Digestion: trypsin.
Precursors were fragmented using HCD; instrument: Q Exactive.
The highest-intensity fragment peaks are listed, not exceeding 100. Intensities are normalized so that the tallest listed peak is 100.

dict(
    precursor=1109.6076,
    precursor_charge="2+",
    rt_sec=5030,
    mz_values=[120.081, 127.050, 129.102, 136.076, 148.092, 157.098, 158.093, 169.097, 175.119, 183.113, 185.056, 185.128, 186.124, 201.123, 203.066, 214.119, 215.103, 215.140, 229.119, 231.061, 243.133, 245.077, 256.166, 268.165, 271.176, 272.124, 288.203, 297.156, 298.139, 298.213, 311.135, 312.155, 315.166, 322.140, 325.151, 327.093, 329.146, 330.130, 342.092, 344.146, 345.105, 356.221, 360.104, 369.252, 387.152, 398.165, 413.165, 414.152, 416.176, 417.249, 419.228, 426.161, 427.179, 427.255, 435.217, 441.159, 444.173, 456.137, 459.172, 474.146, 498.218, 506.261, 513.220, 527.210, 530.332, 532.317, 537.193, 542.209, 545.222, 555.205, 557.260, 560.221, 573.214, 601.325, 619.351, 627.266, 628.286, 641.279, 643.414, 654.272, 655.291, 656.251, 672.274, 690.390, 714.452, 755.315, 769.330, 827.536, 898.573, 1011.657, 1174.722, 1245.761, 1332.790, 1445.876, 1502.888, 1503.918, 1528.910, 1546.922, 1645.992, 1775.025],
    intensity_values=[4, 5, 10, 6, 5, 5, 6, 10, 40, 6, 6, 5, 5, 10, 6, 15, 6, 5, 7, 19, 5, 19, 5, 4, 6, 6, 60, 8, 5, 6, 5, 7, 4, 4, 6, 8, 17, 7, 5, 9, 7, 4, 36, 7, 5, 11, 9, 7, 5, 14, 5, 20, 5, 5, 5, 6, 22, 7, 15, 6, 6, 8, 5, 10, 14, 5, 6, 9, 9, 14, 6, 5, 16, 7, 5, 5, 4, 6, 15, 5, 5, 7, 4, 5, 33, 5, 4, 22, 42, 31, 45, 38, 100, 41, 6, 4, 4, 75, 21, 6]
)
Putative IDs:
1. GGVDDEVTLSAYIAIALLEIR	firm
Mods: none; Elemental formula: C99H164N24O33; Monoisotopic mass: 2217.1893 Da; Mass error: +5.1 ppm; Backbone bonds with an ion: 18 of 20; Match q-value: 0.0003
Explained peaks:
int. GV-CO 129.102
Imm-Y 136.076
int. GV 157.098
y1-NH3 158.093
y1 175.119
int. VT-H2O 183.113
int. IA 185.128
a3 186.124
int. VT 201.123
int. DD-CO 203.066
b3 214.119
int. VD 215.103
int. TL 215.140
int. EV 229.119
int. DD 231.061
int. LE 243.133
int. DE 245.077
int. AIA 256.166
y2-NH3 271.176
int. GVD 272.124
y2 288.203
int. IAI 298.213
b4-H2O 311.135
int. SAY 322.140
b4 329.146
int. VDD 330.130
int. DDE-H2O 342.092
int. DEV 344.146
int. LLE 356.221
int. DDE 360.104
int. IAIA 369.252
int. GVDD 387.152
a5 416.176
y3 417.249
int. AYIA 419.228
b5-H2O 426.161
int. ALLE 427.255
b5 444.173
int. VDDE 459.172
y4 530.332
a6 545.222
b6-H2O 555.205
b6 573.214
y5 643.414
b7-H2O 654.272
y6 714.452
b8-H2O 755.315
y7 827.536
y8 898.573
y9 1011.657
y10 1174.722
y11 1245.761
y12 1332.790
y13 1445.876
y14-H2O 1528.910
y14 1546.922
y15 1645.992
y16 1775.025